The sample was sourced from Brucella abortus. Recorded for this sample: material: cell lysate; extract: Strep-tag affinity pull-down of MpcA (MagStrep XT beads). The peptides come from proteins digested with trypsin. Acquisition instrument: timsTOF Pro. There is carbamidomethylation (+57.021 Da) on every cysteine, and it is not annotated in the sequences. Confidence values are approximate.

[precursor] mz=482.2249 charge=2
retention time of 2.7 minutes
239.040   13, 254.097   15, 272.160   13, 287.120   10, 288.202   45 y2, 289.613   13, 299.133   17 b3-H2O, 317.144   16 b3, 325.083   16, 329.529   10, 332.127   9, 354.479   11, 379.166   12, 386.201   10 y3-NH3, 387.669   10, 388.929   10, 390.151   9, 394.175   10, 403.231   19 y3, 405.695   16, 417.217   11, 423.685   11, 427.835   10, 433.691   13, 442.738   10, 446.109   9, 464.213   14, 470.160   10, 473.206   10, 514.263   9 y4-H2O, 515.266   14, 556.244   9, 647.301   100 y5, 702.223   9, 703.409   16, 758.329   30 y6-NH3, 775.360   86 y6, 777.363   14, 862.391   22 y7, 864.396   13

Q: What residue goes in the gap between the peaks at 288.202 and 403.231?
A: The spacing comes out at 115.029. That corresponds to aspartate (D), residue mass 115.027.

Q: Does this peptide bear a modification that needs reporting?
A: No modifications to list.

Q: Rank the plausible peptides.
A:
1) TSQDEDIR - 0.99

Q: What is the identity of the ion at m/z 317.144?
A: The peak at m/z 317.144 is assigned to b3, which represents the first 3 residues (TSQ), charge 1+.

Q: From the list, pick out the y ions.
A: y2, y3, y5, y6 and y7.

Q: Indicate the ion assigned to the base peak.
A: The peak at m/z 647.301 belongs to y5, i.e. the last 5 residues (DEDIR), charge 1+.